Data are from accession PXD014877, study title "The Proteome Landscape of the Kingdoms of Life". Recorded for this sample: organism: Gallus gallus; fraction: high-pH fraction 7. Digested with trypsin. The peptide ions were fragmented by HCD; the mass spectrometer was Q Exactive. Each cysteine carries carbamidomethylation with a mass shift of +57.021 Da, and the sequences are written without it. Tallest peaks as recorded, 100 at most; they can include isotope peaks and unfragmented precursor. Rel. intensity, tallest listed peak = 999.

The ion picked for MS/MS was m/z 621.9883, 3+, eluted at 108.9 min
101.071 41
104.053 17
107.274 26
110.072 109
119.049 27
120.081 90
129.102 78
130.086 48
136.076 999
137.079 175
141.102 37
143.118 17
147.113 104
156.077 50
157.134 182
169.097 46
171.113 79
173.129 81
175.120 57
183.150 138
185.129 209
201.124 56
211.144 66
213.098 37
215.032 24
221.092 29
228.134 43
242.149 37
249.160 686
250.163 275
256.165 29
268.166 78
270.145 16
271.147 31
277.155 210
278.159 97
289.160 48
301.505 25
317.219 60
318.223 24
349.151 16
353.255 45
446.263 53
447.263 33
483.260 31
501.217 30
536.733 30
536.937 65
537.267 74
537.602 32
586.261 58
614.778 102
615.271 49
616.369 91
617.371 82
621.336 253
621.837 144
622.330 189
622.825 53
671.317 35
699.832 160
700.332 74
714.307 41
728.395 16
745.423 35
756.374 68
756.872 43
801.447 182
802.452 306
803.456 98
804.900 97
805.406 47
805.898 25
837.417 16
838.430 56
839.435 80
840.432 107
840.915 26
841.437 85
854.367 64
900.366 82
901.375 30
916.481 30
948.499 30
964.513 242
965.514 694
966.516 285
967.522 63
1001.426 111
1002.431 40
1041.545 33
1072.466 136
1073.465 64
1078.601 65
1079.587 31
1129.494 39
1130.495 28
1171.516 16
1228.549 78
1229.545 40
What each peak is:
immonium Q	101.071
immonium H	110.072
a2	157.134
y1	175.120
b2	185.129
internal GIG	228.134
b3	256.165
internal PLG	268.166
y2	289.160
y5-NH3 2+	349.151
y8 2+	501.217
y9 2+	536.733
y15 3+	536.937
y15 3+ M+1	537.267
y15 3+ M+2	537.602
y4	586.261
y11 2+	614.778
y12 2+	671.317
y13 2+	699.832
y13 2+ M+1	700.332
y5	714.307
y14 2+	756.374
y14 2+ M+1	756.872
y15 2+	804.900
y15 2+ M+1	805.406
y16 2+	840.432
y7	900.366
y7 M+1	901.375
y8	1001.426
y8 M+1	1002.431
y9	1072.466
y9 M+1	1073.465
y10	1171.516
y11	1228.549
y11 M+1	1229.545
ID: ALAPLGIGVATGEQCHNR
Confidence: high
Modified residues: only the fixed ones
Formula: C78H130N26O25S
Calculated mass: 1862.9421 Da
Precursor mass error: +0.5 ppm
Share of listed intensity explained: 25%
Bond coverage: 14 of 17
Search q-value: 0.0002
Residues whose order the peaks leave open: A1-L2, G12-E13, C15-H16
Probable second peptide in the scan: YLYGQGLEGLK, charge 2, m/z 620.83; its peaks: y1 147.113, b2 277.155, y3 317.219, y4 446.263, y6 616.369, y8 801.447, y9 964.513